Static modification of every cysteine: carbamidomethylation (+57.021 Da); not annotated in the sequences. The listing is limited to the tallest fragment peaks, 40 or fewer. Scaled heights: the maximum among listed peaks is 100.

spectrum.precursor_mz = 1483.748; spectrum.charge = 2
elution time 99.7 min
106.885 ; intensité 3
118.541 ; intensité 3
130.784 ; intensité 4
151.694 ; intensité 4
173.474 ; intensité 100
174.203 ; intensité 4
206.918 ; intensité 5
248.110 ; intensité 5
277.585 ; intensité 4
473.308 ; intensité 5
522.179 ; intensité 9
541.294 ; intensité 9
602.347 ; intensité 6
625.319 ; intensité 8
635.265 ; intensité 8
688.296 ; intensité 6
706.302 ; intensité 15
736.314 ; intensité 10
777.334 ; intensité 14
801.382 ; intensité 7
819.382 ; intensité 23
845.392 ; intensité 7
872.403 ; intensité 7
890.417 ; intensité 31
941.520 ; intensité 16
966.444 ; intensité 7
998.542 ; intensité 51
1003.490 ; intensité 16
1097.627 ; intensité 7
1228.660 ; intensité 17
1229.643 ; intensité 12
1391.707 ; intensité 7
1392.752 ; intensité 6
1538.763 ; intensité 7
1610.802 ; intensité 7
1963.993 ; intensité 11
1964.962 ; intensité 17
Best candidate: AILGGEYDALPEQAFYMVGPIEEVVQK
Assignment confidence: 90%
Mods: none
Monoisotopic mass: 2965.4783 Da
Intensity explained: 46%
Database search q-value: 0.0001
Neutral mass: 2965.481 Da
Order not shown by the fragments: A1-E6, Y7-D8, P11-A14, P20-E22, V24-K27
Identified fragments:
473.308: y4
602.347: y5
941.520: y8
998.542: y9
1097.627: y10
1228.660: y11
1391.707: y12
1538.763: y13
1963.993: y17
541.294: b6
819.382: b8
890.417: b9
1003.490: b10
801.382: b8-H2O
872.403: b9-H2O

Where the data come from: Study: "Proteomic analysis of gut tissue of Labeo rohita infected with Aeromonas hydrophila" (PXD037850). Organism(s): Labeo rohita. Experimental condition: material: intestine tissue; treatment: vehicle (PBS injection); time: 48 hours post infection. The digest was prepared with trypsin. The fragmentation method was HCD, and the measurements were made on Orbitrap Fusion.